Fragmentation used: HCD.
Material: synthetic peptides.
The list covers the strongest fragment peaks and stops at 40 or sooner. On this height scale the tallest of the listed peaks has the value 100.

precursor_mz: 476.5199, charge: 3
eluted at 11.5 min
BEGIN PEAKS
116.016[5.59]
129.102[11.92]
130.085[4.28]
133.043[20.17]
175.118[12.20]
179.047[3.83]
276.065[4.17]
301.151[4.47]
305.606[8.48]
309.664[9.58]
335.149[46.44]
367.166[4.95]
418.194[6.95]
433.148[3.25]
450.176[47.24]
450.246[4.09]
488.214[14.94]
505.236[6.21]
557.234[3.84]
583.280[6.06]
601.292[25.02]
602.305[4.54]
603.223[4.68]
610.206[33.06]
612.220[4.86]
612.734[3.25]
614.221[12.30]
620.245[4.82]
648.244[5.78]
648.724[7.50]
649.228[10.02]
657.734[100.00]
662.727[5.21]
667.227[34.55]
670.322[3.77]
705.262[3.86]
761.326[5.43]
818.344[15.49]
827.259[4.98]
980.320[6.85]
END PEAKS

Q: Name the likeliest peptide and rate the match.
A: LSREDC(+57.02)GC(+57.02)DC(+57.02)R
Estimated confidence: 99%

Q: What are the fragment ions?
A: 175.118 -> y_1 +R, 335.149 -> y_2 +C(+57.02), 450.176 -> y_3 +D, 610.206 -> y_4 +C(+57.02), 305.606 -> y_4 2+, 667.227 -> y_5 +G, 827.259 -> y_6 +C(+57.02), 614.221 -> y_9 2+ +RED, 657.734 -> y_10 2+ +S, 601.292 -> b_5, 301.151 -> b_5 2+, 761.326 -> b_6 +C(+57.02), 818.344 -> b_7 +G, 433.148 -> y_3-NH3, 648.724 -> y_10-H2O 2+, 583.280 -> b_5-H2O, 276.065 -> DC(+57.02) internal, 133.043 -> Imm-C(cam), 649.228 -> y_10-H2O 2+ 13C

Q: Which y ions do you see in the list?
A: y1, y2, y3, y4, y5, y6, y9 and y10.

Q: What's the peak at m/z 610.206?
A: The peak at m/z 610.206 is assigned to y_4, which represents the last 4 residues (CDCR), charge 1+.